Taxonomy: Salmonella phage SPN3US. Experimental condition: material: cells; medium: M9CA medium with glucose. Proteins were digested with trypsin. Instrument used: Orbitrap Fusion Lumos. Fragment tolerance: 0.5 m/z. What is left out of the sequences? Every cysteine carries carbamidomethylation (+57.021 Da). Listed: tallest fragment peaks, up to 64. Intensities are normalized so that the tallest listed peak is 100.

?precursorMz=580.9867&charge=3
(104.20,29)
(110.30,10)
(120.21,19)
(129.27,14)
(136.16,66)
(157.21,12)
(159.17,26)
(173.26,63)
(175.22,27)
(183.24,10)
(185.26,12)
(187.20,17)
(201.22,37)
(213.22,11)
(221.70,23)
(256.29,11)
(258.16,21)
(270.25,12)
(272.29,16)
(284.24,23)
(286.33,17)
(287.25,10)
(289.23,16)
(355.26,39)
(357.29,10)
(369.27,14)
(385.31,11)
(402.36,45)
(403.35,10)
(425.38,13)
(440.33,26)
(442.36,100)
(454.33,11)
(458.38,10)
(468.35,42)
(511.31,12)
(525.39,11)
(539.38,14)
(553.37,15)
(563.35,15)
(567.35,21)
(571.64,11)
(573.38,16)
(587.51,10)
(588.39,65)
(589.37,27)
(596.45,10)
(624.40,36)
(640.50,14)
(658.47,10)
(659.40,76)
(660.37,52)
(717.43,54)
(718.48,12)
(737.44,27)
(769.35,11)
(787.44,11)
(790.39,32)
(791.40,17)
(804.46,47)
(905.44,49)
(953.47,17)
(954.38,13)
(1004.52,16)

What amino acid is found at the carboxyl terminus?
That is arginine (R).

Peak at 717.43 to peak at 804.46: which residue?
The match is serine (S): gap 87.03, residue mass 87.03.

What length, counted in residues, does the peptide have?
Residues: 17.

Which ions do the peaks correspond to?
175.22  y1 +R
173.26  y3(2+) +VA
442.36  y4 +P
221.70  y4(2+)
573.38  y5 +M
660.37  y6 +S
717.43  y7 +G
804.46  y8 +S
905.44  y9 +T
1004.52  y10 +V
270.25  b3 +VGI
553.37  b5 +PW
624.40  b6 +A
737.44  b7 +I
787.44  y8-NH3
525.39  a5
157.21  b2 or y1-H2O
104.20  imm. M
159.17  imm. W
718.48  y7 isotope

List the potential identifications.
- VGIPWAIVTSGSMPVAR (confidence 0.99)

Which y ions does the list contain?
y1, y3, y4, y5, y6, y7, y8, y9 and y10.

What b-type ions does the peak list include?
b3, b5, b6 and b7.